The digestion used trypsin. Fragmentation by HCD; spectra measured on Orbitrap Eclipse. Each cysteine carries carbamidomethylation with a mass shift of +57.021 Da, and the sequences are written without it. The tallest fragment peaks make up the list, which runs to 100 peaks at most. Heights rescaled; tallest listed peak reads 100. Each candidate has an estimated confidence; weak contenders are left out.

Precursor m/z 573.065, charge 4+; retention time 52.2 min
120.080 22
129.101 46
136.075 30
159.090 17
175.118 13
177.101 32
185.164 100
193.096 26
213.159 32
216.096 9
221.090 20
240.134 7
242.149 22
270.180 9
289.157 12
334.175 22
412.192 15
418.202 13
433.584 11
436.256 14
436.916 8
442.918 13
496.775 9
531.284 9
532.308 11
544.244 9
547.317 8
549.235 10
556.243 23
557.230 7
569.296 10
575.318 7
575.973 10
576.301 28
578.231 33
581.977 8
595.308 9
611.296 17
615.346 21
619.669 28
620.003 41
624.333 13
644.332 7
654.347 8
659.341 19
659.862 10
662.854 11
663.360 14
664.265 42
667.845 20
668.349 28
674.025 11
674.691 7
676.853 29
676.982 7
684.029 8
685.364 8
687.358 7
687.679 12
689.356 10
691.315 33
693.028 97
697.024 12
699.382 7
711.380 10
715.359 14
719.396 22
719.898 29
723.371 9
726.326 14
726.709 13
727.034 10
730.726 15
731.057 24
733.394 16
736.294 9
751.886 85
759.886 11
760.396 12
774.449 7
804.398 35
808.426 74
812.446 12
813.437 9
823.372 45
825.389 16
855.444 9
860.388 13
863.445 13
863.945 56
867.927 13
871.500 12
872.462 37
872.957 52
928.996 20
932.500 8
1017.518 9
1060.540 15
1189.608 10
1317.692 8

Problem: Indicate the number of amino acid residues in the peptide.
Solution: Its length is 21 residues.

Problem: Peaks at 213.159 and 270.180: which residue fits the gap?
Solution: The two peaks differ by 57.021; this matches glycine (G), residue mass 57.021.

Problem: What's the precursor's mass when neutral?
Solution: 2288.231 Da [(m/z − 1.00728) × 4].

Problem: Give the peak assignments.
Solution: 175.118 = y1 | 418.202 = y4 | 578.231 = y5 | 691.315 = y6 | 804.398 = y7 | 932.500 = y8 | 1060.540 = y10 | 1189.608 = y11 | 595.308 = y11++ | 1317.692 = y12 | 659.341 = y12++ | 723.371 = y13++ | 751.886 = y14++ | 808.426 = y15++ | 872.462 = y16++ | 581.977 = y16+++ | 928.996 = y17++ | 619.669 = y17+++ | 674.025 = y18+++ | 693.028 = y19+++ | 730.726 = y20+++ | 213.159 = b2 | 270.180 = b3 | 615.346 = b11++ | 863.445 = y16-H2O++ | 863.945 = y16-NH3++ | 185.164 = a2 | 193.096 = internal-GY-CO | 221.090 = internal-GY | 242.149 = internal-IQ | 334.175 = internal-LGY | 136.075 = Y immonium | 620.003 = y17+++ isotope | 731.057 = y20+++ isotope | 872.957 = y16++ isotope

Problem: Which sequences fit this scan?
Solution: VLGYIQLGQKEGAKLLCGGER
Chance of being right: 99%

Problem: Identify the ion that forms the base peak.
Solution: Peak at m/z 185.164, assigned a2: the first 2 residues (VL), charge 1+, minus CO.

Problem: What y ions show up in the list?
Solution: y1, y4, y5, y6, y7, y8, y10, y11, y12, y13, y14, y15, y16, y17, y18, y19 and y20.

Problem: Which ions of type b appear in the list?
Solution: b2, b3 and b11.

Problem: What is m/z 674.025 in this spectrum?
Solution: The peak at m/z 674.025 is the ion y18+++, which here means the last 18 residues (YIQLGQKEGAKLLCGGER), charge 3+.